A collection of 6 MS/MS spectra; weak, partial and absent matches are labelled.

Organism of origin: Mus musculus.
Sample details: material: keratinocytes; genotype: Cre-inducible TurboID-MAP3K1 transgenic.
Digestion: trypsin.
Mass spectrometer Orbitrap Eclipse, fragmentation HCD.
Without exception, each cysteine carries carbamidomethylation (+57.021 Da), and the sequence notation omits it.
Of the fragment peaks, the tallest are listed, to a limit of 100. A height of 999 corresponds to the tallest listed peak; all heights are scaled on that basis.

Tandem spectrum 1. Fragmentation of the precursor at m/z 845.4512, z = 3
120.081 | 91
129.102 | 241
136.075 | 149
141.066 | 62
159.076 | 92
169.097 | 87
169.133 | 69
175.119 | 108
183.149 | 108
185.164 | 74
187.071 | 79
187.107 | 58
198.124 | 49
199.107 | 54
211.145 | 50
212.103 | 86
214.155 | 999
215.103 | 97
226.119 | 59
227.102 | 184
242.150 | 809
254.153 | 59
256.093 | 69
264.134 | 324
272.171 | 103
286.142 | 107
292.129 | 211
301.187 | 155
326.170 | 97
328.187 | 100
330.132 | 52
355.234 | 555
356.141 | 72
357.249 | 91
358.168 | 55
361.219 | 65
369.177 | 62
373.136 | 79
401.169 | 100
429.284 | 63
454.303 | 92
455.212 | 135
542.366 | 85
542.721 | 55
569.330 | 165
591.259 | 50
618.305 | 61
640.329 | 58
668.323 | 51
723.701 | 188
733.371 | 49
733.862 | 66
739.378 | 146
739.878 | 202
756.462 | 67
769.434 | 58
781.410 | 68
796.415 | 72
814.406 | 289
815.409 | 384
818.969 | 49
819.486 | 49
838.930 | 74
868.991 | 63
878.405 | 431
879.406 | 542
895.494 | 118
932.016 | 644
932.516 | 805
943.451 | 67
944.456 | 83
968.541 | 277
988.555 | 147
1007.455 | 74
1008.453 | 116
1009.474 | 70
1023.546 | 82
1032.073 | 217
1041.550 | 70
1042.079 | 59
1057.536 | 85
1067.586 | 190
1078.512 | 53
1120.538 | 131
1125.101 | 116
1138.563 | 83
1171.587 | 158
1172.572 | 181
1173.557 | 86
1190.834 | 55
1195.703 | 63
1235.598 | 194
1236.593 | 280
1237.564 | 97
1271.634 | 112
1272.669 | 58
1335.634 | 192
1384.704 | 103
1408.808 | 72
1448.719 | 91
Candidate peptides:
1. ADVDASLPEVEGGVKVPDVDIKGPK | 99%
Modified residues: none | Chemical formula: C111H184N28O39 | Theoretical neutral mass: 2533.3275 Da | Error: +1.7 ppm | Protein: AHNAK nucleoprotein (Ahnak, E9Q616)
Peak labels: 301.187 y3; 429.284 y4; 542.366 y5; 756.462 y7; 968.541 y9; 1195.703 y11; 1408.808 y14; 769.434 y15^2+; 818.969 y16^2+; 932.016 y18^2+; 988.555 y19^2+; 1032.073 y20^2+; 1067.586 y21^2+; 1125.101 y22^2+; 187.071 b2; 286.142 b3; 401.169 b4; 129.102 y1-18; 159.076 a2; 932.516 y18^2+ isotope

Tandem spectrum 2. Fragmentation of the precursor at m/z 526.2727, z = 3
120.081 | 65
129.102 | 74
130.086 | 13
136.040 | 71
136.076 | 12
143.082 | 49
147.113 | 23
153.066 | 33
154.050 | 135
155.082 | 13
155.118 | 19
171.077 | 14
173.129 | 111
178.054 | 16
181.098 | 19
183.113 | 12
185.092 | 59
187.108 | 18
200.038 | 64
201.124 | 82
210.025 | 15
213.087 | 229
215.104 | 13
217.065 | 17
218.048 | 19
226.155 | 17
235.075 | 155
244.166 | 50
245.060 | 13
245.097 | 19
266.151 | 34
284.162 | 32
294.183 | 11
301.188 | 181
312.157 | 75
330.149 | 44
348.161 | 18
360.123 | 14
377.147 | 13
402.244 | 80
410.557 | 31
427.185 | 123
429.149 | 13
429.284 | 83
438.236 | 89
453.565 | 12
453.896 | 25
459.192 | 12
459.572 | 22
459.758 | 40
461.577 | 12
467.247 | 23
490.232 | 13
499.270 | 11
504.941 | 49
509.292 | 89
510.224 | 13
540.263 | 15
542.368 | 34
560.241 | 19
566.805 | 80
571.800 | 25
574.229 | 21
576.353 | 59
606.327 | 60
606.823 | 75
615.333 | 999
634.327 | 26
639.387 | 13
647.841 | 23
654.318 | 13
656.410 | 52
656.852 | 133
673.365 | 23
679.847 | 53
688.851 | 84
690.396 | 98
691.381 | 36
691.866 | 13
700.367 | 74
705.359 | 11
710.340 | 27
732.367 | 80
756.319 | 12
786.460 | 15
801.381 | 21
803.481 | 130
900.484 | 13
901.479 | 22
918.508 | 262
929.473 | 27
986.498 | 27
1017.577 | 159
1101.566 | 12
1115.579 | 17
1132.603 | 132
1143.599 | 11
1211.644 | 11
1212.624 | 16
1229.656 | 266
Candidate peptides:
1. ISM(+15.99)PDVDLNFKGPK | 40%
Peak labels: 147.113 y1; 244.166 y2; 301.188 y3; 429.284 y4; 576.353 y5; 690.396 y6; 803.481 y7; 402.244 y7^2+; 918.508 y8; 459.758 y8^2+; 1017.577 y9; 509.292 y9^2+; 1132.603 y10; 566.805 y10^2+; 1229.656 y11; 615.333 y11^2+; 410.557 y11^3+; 688.851 y12^2+; 459.572 y12^3+; 732.367 y13^2+; 201.124 b2; 348.161 b3; 560.241 b5; 129.102 y1-18; 130.086 y1-17; 226.155 y2-18; 284.162 y3-17; 673.365 y6-17; 786.460 y7-17; 901.479 y8-17; 1115.579 y10-17; 1211.644 y11-18; 1212.624 y11-17; 606.327 y11-18^2+; 606.823 y11-17^2+; 656.852 y12-64^2+; 679.847 y12-18^2+; 700.367 y13-64^2+; 183.113 b2-18; 330.149 b3-18; 710.340 b7-64; 173.129 a2; 504.941 precursor-64^3+; 155.082 int GP; 185.092 int PD-28; 187.108 int DV-28; 213.087 int PD; 215.104 int DV; 217.065 int SM(+15.99)-18; 235.075 int SM(+15.99); 245.097 int M(+15.99)P; 312.157 int PDV; 360.123 int M(+15.99)PD; 427.185 int PDVD; 459.192 int M(+15.99)PDV; 490.232 int DLNF; 120.081 immonium F

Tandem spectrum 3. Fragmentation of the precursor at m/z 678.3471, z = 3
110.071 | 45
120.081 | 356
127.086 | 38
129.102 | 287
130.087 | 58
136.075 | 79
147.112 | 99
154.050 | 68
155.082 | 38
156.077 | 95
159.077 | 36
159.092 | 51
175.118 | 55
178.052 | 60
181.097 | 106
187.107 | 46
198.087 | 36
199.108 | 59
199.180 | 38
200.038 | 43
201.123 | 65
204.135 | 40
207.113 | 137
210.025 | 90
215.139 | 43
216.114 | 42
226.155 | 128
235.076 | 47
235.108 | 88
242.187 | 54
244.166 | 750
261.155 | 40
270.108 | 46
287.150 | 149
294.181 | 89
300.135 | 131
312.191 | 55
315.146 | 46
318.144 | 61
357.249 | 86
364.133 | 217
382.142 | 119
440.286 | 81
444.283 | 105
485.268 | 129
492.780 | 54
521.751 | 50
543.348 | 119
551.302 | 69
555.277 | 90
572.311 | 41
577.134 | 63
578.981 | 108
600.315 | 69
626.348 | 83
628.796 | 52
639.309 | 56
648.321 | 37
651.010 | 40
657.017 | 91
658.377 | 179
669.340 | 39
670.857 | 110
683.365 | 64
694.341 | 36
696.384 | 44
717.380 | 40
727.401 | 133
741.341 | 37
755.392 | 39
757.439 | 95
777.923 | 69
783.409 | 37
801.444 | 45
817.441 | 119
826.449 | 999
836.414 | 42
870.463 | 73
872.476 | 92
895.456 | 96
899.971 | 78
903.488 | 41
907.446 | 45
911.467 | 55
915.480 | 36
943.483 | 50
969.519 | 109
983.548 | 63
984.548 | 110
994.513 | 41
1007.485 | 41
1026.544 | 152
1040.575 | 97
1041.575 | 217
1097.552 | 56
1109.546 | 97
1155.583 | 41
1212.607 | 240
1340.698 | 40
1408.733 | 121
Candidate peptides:
1. FSM(+15.99)PTLKGEGPDVDVSLPK | 99%
Modified residues: oxidation on M3 | Chemical formula: C90H145N21O30S | Theoretical neutral mass: 2032.0187 Da | Error: +0.4 ppm | Protein: AHNAK nucleoprotein (Ahnak, E9Q616)
Peak labels: 147.112 y1; 244.166 y2; 357.249 y3; 444.283 y4; 543.348 y5; 658.377 y6; 757.439 y7; 872.476 y8; 969.519 y9; 485.268 y9^2+; 1026.544 y10; 1155.583 y11; 1212.607 y12; 1340.698 y13; 670.857 y13^2+; 727.401 y14^2+; 777.923 y15^2+; 826.449 y16^2+; 551.302 y16^3+; 899.971 y17^2+; 600.315 y17^3+; 943.483 y18^2+; 235.108 b2; 382.142 b3; 1007.485 b9; 129.102 y1-18; 130.087 y1-17; 226.155 y2-18; 817.441 y16-18^2+; 318.144 b3-64; 364.133 b3-18; 207.113 a2; 657.017 precursor-64^3+; 127.086 int GP-28; 155.082 int GP; 181.097 int PT-18; 187.107 int VS; 199.108 int PT; 201.123 int SL; 215.139 int TL; 235.076 int SM(+15.99); 242.187 int LK; 270.108 int GPD; 294.181 int PTL-18; 312.191 int PTL; 440.286 int PTLK; 626.348 int PTLKGE; 120.081 immonium F

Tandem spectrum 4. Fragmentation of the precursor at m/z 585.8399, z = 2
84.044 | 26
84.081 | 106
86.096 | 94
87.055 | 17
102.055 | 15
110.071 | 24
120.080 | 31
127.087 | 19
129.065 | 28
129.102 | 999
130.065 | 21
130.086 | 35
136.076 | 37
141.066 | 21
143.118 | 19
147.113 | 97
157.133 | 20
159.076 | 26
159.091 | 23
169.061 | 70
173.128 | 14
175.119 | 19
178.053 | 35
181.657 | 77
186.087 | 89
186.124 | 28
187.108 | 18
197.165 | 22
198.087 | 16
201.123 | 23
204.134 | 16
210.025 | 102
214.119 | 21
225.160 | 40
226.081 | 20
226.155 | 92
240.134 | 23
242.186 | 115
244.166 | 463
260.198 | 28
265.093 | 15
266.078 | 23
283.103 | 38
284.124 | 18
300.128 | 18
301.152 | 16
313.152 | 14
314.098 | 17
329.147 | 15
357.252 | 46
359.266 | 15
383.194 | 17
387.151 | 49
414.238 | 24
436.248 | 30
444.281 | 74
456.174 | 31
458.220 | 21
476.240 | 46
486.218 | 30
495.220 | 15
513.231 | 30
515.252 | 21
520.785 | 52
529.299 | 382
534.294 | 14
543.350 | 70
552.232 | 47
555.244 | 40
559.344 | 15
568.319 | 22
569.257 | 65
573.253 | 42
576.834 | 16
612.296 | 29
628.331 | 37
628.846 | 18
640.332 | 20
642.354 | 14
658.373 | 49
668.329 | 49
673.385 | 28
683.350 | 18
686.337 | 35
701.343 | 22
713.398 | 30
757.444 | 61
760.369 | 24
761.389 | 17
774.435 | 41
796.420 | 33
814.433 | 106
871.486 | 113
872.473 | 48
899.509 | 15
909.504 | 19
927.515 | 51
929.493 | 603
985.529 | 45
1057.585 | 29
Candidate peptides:
1. LKGDVDVSLPK | 99%
Modified residues: none | Chemical formula: C52H91N13O17 | Theoretical neutral mass: 1169.6656 Da | Error: -0.3 ppm | Protein: AHNAK nucleoprotein (Ahnak, E9Q616)
Peak labels: 147.113 y1; 244.166 y2; 357.252 y3; 444.281 y4; 543.350 y5; 658.373 y6; 757.444 y7; 872.473 y8; 929.493 y9; 1057.585 y10; 529.299 y10^2+; 242.186 b2; 414.238 b4; 628.331 b6; 814.433 b8; 927.515 b9; 129.102 y1-18; 130.086 y1-17; 226.155 y2-18; 520.785 y10-17^2+; 225.160 b2-17; 796.420 b8-18; 909.504 b9-18; 576.834 precursor-18^2+; 173.128 int SL-28; 186.124 int KG; 187.108 int VS; 201.123 int SL; 301.152 int KGD; 387.151 int GDVD; 84.081 immonium K-17; 86.096 immonium L/I

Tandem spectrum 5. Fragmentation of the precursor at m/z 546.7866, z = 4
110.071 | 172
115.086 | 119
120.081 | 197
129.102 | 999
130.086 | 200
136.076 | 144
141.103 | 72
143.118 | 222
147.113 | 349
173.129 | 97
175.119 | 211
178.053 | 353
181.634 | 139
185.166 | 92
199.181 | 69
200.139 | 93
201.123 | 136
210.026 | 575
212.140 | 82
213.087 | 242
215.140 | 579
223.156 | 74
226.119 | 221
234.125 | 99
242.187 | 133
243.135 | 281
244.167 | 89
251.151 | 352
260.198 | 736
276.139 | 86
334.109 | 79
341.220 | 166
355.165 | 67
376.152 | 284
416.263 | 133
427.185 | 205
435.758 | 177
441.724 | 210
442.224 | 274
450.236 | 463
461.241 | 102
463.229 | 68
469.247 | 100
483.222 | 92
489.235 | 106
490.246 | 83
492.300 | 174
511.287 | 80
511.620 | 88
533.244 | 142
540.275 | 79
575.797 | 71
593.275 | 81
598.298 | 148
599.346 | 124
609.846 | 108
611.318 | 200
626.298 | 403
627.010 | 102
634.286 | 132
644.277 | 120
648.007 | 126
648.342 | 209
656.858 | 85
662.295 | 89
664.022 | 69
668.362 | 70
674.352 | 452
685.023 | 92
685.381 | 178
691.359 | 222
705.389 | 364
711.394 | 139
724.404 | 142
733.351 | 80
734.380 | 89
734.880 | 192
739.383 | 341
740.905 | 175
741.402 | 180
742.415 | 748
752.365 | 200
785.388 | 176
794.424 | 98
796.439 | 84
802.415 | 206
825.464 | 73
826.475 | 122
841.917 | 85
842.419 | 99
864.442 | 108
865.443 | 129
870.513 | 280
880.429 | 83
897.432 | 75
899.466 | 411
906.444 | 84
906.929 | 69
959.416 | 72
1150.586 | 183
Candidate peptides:
1. IEGEM(+15.99)KAPDVDIKGPNVDIK | 99%
Modified residues: oxidation on M5 | Chemical formula: C94H158N24O33S | Theoretical neutral mass: 2183.1144 Da | Error: +1.3 ppm | Protein: AHNAK nucleoprotein (Ahnak, E9Q616)
Peak labels: 147.113 y1; 260.198 y2; 685.381 y6; 742.415 y7; 870.513 y8; 435.758 y8^2+; 492.300 y9^2+; 599.346 y11^2+; 656.858 y12^2+; 705.389 y13^2+; 740.905 y14^2+; 648.007 y18^3+; 243.135 b2; 129.102 y1-18; 130.086 y1-17; 242.187 y2-18; 668.362 y6-17; 724.404 y7-18; 648.342 y12-17^2+; 796.439 y15-17^2+; 215.140 a2; 334.109 int GEM(+15.99); 427.185 int PDVD; 741.402 y14^2+ isotope

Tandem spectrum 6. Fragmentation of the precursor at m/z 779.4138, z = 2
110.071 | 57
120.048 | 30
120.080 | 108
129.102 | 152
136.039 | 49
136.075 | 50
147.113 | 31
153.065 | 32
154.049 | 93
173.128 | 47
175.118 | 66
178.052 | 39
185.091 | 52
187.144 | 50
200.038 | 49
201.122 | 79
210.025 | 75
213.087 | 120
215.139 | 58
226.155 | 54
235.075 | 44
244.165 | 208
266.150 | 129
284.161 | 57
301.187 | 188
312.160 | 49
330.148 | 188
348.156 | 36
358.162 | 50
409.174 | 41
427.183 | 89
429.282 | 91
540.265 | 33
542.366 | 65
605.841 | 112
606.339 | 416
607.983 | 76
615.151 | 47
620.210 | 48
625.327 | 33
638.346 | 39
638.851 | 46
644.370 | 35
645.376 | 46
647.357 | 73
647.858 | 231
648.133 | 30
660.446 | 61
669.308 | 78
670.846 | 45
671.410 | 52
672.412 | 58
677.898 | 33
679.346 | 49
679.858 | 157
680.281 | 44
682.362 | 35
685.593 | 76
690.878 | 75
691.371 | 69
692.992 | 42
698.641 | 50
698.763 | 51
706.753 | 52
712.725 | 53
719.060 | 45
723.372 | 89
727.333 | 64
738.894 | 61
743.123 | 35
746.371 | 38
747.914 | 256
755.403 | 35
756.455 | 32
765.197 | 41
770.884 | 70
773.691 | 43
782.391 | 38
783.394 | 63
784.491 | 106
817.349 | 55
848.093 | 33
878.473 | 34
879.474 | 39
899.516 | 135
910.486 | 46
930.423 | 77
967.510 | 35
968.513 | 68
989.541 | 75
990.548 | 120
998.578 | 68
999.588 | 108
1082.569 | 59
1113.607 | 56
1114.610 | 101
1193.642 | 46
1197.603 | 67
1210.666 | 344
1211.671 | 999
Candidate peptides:
1. ISM(+15.99)PDVDLELKGPK | 99%
Modified residues: oxidation on M3 | Chemical formula: C68H116N16O23S | Theoretical neutral mass: 1556.8120 Da | Error: +0.7 ppm | Protein: AHNAK nucleoprotein (Ahnak, E9Q616)
Peak labels: 147.113 y1; 244.165 y2; 301.187 y3; 429.282 y4; 542.366 y5; 671.410 y6; 784.491 y7; 899.516 y8; 998.578 y9; 1113.607 y10; 1210.666 y11; 605.841 y11^2+; 679.346 y12^2+; 201.122 b2; 348.156 b3; 129.102 y1-18; 226.155 y2-18; 284.161 y3-17; 1193.642 y11-17; 647.357 y12-64^2+; 670.846 y12-17^2+; 330.148 b3-18; 173.128 a2; 358.162 int DLE; 427.183 int PDVD; 540.265 int PDVDL; 669.308 int PDVDLE